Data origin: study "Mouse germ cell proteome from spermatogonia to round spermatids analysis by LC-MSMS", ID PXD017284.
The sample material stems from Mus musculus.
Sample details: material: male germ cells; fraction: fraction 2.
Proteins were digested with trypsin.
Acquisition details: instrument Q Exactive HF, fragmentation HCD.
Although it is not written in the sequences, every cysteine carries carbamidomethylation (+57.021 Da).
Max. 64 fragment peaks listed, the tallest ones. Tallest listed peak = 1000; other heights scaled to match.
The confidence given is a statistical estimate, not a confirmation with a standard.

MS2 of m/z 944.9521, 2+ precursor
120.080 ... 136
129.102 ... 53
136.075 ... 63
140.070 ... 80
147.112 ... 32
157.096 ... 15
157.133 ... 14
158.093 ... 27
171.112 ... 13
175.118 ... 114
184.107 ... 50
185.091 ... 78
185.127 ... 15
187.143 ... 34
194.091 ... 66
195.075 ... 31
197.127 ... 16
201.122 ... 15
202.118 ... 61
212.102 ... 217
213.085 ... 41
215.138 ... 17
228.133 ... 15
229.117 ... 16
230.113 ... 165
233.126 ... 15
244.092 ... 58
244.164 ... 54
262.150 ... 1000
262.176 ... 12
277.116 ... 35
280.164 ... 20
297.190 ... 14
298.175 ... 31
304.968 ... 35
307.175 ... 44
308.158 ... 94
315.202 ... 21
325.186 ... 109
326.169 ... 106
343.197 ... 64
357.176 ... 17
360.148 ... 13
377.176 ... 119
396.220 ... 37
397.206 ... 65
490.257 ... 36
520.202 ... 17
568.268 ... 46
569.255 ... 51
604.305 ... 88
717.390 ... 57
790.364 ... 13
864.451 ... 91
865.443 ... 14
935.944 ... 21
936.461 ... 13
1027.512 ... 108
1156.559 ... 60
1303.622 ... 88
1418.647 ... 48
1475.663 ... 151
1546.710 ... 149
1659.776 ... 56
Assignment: QTIAGDFEYFLNLN(+0.98)SR (prob. 99%)
Modifications: deamidation on N14
Monoisotopic mass: 1887.9003 Da
Precursor mass error: -5.6 ppm
Share of listed intensity explained: 82%
Backbone bonds with an ion: 14 of 15
Measured neutral mass: 1887.890 Da
Residues whose order the peaks leave open: Q1-T2
Assignments:
m/z 175.12: y1
m/z 262.15: y2
m/z 377.18: y3
m/z 490.26: y4
m/z 604.31: y5
m/z 717.39: y6
m/z 864.45: y7
m/z 1027.51: y8
m/z 1156.56: y9
m/z 1303.62: y10
m/z 1418.65: y11
m/z 1475.66: y12
m/z 1546.71: y13
m/z 1659.78: y14
m/z 230.11: b2
m/z 343.20: b3
m/z 158.09: y1-NH3
m/z 360.15: y3-NH3
m/z 212.10: b2-H2O
m/z 213.09: b2-NH3
m/z 325.19: b3-H2O
m/z 326.17: b3-NH3
m/z 396.22: b4-H2O
m/z 397.21: b4-NH3
m/z 568.27: b6-H2O
m/z 569.26: b6-NH3
m/z 202.12: a2
m/z 315.20: a3
m/z 935.94: p-H2O²⁺
m/z 157.13: int IA-CO
m/z 185.13: int IA
m/z 187.14: int TI-CO
m/z 197.13: int TI-H2O
m/z 201.12: int LN(+0.98)-CO
m/z 215.14: int TI
m/z 228.13: int LN
m/z 229.12: int LN(+0.98)
m/z 244.09: int AGD
m/z 277.12: int FE
m/z 357.18: int IAGD
m/z 120.08: imm F
m/z 136.08: imm Y